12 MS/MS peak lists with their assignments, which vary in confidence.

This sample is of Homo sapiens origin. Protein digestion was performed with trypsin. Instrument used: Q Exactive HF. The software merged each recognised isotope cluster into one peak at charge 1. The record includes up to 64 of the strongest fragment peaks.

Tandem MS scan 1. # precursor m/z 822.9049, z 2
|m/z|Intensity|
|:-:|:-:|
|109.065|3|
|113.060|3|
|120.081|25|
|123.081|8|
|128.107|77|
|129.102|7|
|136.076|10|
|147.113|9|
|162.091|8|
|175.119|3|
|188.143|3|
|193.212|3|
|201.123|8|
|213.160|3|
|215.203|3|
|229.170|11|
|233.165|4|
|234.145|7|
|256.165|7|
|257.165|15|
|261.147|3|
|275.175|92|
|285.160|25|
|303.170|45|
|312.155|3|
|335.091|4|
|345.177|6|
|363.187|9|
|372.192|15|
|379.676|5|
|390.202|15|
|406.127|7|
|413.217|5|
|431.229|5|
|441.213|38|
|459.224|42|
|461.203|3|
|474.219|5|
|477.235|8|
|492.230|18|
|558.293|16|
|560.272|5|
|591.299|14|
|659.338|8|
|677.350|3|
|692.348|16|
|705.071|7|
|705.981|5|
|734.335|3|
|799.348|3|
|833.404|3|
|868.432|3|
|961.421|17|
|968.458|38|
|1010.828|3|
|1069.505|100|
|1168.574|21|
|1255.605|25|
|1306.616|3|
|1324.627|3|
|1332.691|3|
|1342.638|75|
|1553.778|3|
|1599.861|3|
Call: [+42.0106]-LFSSVTFETVEESK
Conf.: 75%
Assigned peaks: 120.081 = immonium F; 128.107 = a1; 129.102 = y1-H2O; 147.113 = y1; 201.123 = int(VT); 234.145 = y2; 275.175 = a2; 285.160 = b2-H2O; 303.170 = b2; 345.177 = y3-H2O; 363.187 = y3; 372.192 = b3-H2O; 390.202 = b3; 459.224 = b4-H2O; 474.219 = y4-H2O; 477.235 = b4; 492.230 = y4; 558.293 = b5-H2O; 591.299 = y5; 659.338 = b6-H2O; 677.350 = b6; 692.348 = y6; 968.458 = y8; 1069.505 = y9; 1168.574 = y10; 1255.605 = y11; 1324.627 = y12-H2O; 1342.638 = y12

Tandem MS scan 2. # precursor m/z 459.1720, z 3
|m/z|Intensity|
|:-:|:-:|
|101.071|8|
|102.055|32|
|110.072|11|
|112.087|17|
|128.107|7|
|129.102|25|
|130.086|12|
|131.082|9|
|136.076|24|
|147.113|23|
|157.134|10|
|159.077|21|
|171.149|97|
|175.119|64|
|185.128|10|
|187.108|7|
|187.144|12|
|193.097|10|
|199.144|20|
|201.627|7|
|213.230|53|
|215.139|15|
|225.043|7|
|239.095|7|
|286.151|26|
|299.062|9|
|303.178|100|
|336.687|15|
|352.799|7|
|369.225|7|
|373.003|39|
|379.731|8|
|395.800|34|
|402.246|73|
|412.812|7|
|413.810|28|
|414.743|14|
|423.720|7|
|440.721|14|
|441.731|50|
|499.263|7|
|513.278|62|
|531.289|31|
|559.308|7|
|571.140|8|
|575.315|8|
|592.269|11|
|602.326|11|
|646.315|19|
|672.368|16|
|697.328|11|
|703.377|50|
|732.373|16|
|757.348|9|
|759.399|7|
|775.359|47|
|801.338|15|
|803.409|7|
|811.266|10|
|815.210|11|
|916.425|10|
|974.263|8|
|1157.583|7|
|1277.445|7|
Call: VVDSM[+15.9949]EDEVQR with an iron(III) ion in place of three protons (+52.911 Da) (unlocalised)
Conf.: 90%
Assigned peaks: 101.071 = immonium Q; 102.055 = immonium E; 112.087 = immonium R-NH3; 171.149 = a2; 175.119 = y1; 199.144 = b2; 201.627 = y3++; 286.151 = y2-NH3; 303.178 = y2; 402.246 = y3; 513.278 = y4-H2O; 531.289 = y4; 646.315 = y5; 757.348 = y6-H2O; 775.359 = y6; 974.263 = b8

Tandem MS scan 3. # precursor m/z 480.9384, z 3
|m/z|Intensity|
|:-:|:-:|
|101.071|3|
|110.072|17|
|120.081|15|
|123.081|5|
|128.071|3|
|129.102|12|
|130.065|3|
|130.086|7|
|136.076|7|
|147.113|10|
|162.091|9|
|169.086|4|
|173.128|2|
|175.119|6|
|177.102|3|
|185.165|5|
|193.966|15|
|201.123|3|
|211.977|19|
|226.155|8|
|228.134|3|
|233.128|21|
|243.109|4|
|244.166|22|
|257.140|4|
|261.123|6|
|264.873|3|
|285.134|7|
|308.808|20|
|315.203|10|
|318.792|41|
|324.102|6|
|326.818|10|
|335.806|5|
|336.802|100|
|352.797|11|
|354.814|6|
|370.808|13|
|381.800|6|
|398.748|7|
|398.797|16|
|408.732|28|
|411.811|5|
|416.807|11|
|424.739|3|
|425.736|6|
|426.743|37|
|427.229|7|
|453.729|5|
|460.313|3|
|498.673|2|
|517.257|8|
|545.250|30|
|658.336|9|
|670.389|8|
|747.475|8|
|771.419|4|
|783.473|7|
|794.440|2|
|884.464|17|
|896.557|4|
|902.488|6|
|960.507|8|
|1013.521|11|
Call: [+26.0157]-AYFHLLNQIAPK
Conf.: 85%
Assigned peaks: 101.071 = immonium Q; 110.072 = immonium H; 120.081 = immonium F; 129.102 = y1-H2O; 130.086 = y1-NH3; 136.076 = immonium Y; 147.113 = y1; 226.155 = y2-H2O; 233.128 = a2; 244.166 = y2; 261.123 = b2; 315.203 = y3; 427.229 = int(NQIA); 517.257 = a4; 545.250 = b4; 658.336 = b5; 670.389 = y6; 771.419 = b6; 783.473 = y7; 896.557 = y8; 1013.521 = b8

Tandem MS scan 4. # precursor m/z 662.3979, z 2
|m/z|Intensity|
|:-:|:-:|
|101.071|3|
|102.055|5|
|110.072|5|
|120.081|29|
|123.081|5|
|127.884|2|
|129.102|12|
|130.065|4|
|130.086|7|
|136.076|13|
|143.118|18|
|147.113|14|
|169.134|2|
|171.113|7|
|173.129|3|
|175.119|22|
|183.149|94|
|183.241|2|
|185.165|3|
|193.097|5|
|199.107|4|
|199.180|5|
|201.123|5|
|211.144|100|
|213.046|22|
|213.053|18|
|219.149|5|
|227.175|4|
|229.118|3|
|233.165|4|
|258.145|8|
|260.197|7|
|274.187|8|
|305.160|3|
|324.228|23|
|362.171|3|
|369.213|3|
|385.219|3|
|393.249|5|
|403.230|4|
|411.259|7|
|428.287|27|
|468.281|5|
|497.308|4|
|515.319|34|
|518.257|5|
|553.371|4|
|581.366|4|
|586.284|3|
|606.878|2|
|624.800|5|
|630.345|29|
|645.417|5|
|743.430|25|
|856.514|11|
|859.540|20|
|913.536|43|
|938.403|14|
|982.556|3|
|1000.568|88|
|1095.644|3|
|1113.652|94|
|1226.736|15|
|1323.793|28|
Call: PLLSGLLDSPALK
Conf.: 99%
Assigned peaks: 129.102 = y1-H2O; 130.086 = y1-NH3; 143.118 = int(GL-CO); 147.113 = y1; 171.113 = int(GL); 173.129 = int(LS-CO); 183.149 = a2; 199.180 = int(LL-CO); 201.123 = int(LS); 211.144 = b2; 227.175 = int(LL); 229.118 = int(LD); 258.145 = int(LSG); 260.197 = y2; 324.228 = b3; 369.213 = int(SPAL); 393.249 = b4-H2O; 411.259 = b4; 428.287 = y4; 468.281 = b5; 497.308 = y5-H2O; 515.319 = y5; 553.371 = a6; 581.366 = b6; 630.345 = y6; 743.430 = y7; 856.514 = y8; 913.536 = y9; 982.556 = y10-H2O; 1000.568 = y10; 1095.644 = y11-H2O; 1113.652 = y11; 1226.736 = y12; 1323.793 = prec

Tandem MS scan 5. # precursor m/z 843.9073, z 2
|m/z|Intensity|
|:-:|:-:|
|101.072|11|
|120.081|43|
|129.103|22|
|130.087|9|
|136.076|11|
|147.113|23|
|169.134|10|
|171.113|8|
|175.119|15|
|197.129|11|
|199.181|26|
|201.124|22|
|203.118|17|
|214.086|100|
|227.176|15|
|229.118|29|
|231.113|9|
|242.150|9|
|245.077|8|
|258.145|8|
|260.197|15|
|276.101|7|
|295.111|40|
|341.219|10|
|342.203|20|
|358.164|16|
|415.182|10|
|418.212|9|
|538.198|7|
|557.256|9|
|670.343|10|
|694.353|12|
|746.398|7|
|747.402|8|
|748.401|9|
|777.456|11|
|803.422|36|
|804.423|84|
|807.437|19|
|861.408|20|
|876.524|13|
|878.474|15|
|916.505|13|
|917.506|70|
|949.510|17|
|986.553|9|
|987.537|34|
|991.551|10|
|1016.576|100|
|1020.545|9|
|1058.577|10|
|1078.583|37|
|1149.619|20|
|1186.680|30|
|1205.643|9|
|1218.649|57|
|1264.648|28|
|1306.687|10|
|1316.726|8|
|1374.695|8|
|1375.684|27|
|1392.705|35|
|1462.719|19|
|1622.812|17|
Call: FM[+15.9949]QDASDVM[+31.9898]QLLLK
Conf.: 85%
Assigned peaks: 101.072 = immonium Q; 120.081 = immonium F; 129.103 = y1-H2O; 130.087 = y1-NH3; 147.113 = y1; 231.113 = b2-CH4SO; 260.197 = y2; 295.111 = b2; 538.198 = b4; 777.456 = y6; 876.524 = y7; 991.551 = y8; 1078.583 = y9; 1149.619 = y10; 1264.648 = y11; 1374.695 = y12-H2O; 1375.684 = y12-NH3; 1392.705 = y12

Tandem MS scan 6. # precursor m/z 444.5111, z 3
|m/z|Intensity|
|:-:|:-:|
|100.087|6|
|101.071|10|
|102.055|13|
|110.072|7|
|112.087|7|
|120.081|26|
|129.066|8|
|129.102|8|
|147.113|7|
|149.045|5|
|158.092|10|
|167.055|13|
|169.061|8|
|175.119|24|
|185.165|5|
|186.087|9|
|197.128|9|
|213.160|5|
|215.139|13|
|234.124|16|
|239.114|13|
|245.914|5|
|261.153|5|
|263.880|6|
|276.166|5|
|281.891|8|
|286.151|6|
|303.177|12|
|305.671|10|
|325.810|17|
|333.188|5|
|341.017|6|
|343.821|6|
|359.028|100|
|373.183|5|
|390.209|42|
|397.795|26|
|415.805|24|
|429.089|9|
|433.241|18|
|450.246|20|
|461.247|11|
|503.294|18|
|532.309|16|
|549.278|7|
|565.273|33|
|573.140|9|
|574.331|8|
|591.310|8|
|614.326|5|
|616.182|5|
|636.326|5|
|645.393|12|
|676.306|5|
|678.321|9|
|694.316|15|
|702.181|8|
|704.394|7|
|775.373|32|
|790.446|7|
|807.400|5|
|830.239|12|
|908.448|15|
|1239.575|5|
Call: NFQEEQINTR, carrying an iron(III) ion in place of three protons (+52.911 Da) at an undetermined site
Conf.: 40%
Assigned peaks: 101.071 = immonium Q; 102.055 = immonium E; 112.087 = immonium R-NH3; 120.081 = immonium F; 158.092 = y1-NH3; 175.119 = y1; 234.124 = a2; 276.166 = y2; 373.183 = y3-NH3; 390.209 = y3; 503.294 = y4; 614.326 = y5-NH3

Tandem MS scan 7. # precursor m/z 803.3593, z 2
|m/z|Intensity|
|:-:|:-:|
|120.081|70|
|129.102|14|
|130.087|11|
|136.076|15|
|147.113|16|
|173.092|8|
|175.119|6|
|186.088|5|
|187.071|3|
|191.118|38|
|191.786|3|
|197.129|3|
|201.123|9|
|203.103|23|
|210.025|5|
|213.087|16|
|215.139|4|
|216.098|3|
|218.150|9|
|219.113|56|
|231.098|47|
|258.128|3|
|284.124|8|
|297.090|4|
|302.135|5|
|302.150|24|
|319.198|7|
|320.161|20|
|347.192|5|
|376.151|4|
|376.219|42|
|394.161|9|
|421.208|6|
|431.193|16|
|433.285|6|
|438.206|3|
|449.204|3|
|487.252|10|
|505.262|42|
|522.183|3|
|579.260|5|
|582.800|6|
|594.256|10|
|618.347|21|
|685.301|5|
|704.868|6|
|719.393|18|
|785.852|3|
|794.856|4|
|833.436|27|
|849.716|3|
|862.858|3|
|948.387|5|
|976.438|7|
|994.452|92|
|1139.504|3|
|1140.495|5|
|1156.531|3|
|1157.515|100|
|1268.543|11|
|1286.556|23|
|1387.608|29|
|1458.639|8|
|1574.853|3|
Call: FATEYC[+57.0215]N[+0.9840]TIEGTAK
Conf.: 99%
Assigned peaks: 120.081 = immonium F; 129.102 = y1-H2O; 130.087 = y1-NH3; 136.076 = immonium Y; 147.113 = y1; 173.092 = int(AT); 187.071 = int(EG); 191.118 = a2; 197.129 = int(TI-H2O); 201.123 = y2-NH3; 203.103 = int(TE-CO); 213.087 = int(TE-H2O); 215.139 = int(TI); 218.150 = y2; 219.113 = b2; 231.098 = int(TE); 284.124 = int(ATE-H2O); 302.135 = int(ATE); 302.150 = b3-H2O; 319.198 = y3; 320.161 = b3; 376.151 = int(TEY-H2O); 376.219 = y4; 394.161 = int(TEY); 421.208 = a4; 431.193 = b4-H2O; 449.204 = b4; 487.252 = y5-H2O; 505.262 = y5; 579.260 = y10++; 594.256 = b5-H2O; 618.347 = y6; 685.301 = y12-H2O++; 719.393 = y7; 976.438 = y9-H2O; 994.452 = y9; 1139.504 = y10-H2O; 1140.495 = y10-NH3; 1157.515 = y10; 1268.543 = y11-H2O; 1286.556 = y11; 1387.608 = y12; 1458.639 = y13

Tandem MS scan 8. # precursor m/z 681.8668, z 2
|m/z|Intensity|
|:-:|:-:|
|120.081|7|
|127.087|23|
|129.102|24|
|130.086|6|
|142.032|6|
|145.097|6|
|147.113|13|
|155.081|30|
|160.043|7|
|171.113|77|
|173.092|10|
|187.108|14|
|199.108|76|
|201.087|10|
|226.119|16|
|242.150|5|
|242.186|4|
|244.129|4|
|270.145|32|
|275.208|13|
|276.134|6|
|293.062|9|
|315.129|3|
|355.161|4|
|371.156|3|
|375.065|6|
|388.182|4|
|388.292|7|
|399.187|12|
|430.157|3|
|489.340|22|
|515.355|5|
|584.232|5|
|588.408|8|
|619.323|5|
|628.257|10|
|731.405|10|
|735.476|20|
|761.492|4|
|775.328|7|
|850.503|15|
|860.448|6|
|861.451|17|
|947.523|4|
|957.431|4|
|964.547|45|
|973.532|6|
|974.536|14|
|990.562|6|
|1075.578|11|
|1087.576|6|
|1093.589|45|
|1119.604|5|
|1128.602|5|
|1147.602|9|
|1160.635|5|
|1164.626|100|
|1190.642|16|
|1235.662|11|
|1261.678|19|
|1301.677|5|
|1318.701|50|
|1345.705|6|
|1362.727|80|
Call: [+26.0157]-TAAENDFVTLKK
Conf.: 80%
Assigned peaks: 120.081 = immonium F; 129.102 = y1-H2O; 130.086 = y1-NH3; 147.113 = y1; 171.113 = a2; 173.092 = int(AE-CO); 199.108 = b2; 201.087 = int(AE); 242.150 = a3; 242.186 = int(LK); 270.145 = b3; 275.208 = y2; 315.129 = int(AEN); 388.292 = y3; 399.187 = b4; 430.157 = int(AEND); 489.340 = y4; 588.408 = y5; 628.257 = b6; 735.476 = y6; 775.328 = b7; 850.503 = y7; 947.523 = y8-NH3; 957.431 = b9-H2O; 964.547 = y8; 1075.578 = y9-H2O; 1093.589 = y9; 1147.602 = y10-NH3; 1164.626 = y10; 1235.662 = y11; 1362.727 = prec

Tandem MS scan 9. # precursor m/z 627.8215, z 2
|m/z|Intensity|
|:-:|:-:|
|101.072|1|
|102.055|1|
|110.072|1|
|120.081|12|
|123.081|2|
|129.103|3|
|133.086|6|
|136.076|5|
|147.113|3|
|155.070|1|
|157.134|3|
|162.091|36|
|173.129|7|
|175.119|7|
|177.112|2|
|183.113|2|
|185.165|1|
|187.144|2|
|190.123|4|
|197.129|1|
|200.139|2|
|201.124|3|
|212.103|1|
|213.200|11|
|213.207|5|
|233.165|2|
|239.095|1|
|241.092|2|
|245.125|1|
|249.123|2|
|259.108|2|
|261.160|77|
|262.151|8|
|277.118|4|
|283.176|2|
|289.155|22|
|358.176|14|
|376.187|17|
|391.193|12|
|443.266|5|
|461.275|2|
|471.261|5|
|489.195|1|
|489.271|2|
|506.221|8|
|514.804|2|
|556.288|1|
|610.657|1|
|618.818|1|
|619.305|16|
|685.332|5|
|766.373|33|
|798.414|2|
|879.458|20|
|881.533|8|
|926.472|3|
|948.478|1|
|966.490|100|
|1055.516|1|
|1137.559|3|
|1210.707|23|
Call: [+26.0157]-VYSLFLDESR
Conf.: 65%
Assigned peaks: 102.055 = immonium E; 120.081 = immonium F; 136.076 = immonium Y; 173.129 = int(SL-CO); 175.119 = y1; 183.113 = int(SL-H2O); 201.124 = int(SL); 245.125 = y2-NH3; 261.160 = a2; 262.151 = y2; 289.155 = b2; 358.176 = b3-H2O; 376.187 = b3; 391.193 = y3; 461.275 = a4; 471.261 = b4-H2O; 489.195 = y4-NH3; 489.271 = b4; 506.221 = y4; 618.818 = prec-H2O++; 619.305 = y5; 766.373 = y6; 879.458 = y7; 948.478 = y8-H2O; 966.490 = y8

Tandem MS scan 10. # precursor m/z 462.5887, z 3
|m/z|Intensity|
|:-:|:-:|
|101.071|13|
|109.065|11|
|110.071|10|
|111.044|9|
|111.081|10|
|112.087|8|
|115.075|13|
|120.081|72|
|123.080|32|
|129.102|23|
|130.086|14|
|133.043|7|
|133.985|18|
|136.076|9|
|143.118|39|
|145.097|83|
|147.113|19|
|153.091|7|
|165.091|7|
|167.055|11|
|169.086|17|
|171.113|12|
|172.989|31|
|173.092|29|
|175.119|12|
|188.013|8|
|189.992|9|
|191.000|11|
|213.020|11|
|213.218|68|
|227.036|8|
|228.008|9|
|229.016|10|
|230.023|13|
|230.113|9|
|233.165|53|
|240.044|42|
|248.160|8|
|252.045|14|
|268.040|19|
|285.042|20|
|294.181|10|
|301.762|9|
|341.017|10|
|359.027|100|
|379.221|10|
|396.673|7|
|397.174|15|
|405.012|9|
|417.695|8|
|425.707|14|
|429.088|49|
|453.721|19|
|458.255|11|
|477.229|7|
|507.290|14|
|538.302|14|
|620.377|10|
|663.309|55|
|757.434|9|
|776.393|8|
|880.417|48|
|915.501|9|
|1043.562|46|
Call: TAGIGASAHLVNFK
Conf.: 99%
Assigned peaks: 110.071 = immonium H; 120.081 = immonium F; 129.102 = y1-H2O; 130.086 = y1-NH3; 145.097 = a2; 147.113 = y1; 173.092 = b2; 230.113 = b3; 294.181 = y2; 379.221 = y6++; 458.255 = y8++; 507.290 = y4; 620.377 = y5; 757.434 = y6; 915.501 = y8; 1043.562 = y10

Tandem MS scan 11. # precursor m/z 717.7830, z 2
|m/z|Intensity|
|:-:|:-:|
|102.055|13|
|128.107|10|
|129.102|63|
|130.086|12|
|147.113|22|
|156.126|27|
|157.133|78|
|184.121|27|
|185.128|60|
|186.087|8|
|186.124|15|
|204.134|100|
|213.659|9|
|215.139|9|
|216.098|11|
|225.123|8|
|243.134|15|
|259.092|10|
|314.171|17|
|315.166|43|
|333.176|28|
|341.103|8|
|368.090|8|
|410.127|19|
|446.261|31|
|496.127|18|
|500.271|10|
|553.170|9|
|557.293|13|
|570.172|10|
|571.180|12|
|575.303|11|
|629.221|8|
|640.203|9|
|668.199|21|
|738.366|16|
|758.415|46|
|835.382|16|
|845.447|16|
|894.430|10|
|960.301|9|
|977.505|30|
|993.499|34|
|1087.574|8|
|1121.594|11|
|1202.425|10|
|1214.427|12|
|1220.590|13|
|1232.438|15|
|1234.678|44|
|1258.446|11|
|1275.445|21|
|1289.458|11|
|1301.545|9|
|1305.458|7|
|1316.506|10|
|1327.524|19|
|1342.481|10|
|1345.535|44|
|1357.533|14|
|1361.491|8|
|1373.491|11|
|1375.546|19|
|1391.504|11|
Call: ALEESNYELEGK with an iron(III) ion in place of three protons (+52.911 Da); the site is not settled
Conf.: 90%
Assigned peaks: 102.055 = immonium E; 129.102 = y1-H2O; 130.086 = y1-NH3; 147.113 = y1; 157.133 = a2; 185.128 = b2; 186.124 = y2-H2O; 204.134 = y2; 215.139 = int(LE-CO); 225.123 = int(LE-H2O); 243.134 = int(LE); 314.171 = b3; 315.166 = y3-H2O; 333.176 = y3; 446.261 = y4; 496.127 = b4; 557.293 = y5-H2O; 575.303 = y5; 738.366 = y6; 835.382 = y7-NH3; 1232.438 = y10-H2O

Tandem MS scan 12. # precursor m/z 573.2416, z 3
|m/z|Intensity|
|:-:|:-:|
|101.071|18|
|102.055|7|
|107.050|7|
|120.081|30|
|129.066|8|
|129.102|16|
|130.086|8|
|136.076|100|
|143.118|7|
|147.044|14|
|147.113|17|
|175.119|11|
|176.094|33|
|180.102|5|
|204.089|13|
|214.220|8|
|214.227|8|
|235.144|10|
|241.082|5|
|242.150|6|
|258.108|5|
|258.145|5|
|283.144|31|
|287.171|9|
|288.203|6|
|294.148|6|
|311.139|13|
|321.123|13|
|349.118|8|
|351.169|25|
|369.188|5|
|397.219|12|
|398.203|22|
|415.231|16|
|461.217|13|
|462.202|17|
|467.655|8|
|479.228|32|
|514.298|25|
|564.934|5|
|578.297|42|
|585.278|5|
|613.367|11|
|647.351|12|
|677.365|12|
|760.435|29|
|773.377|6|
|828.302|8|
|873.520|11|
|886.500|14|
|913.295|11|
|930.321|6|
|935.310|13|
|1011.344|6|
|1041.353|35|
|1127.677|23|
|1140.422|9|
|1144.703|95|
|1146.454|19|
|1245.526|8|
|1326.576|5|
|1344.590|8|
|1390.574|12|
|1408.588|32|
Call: YFYVSAEQVVQGM[+15.9949]K plus an iron(III) ion in place of three protons (+52.911 Da), site not determined
Conf.: 90%
Assigned peaks: 101.071 = immonium Q; 120.081 = immonium F; 129.102 = y1-H2O; 130.086 = y1-NH3; 136.076 = immonium Y; 147.113 = y1; 258.145 = int(VSA); 283.144 = a2; 287.171 = y3-CH4SO; 294.148 = y2; 311.139 = b2; 351.169 = y3; 415.231 = y4-CH4SO; 461.217 = y4-H2O; 462.202 = y4-NH3; 479.228 = y4; 514.298 = y5-CH4SO; 578.297 = y5; 613.367 = y6-CH4SO; 677.365 = y6; 913.295 = b7; 1041.353 = b8; 1140.422 = b9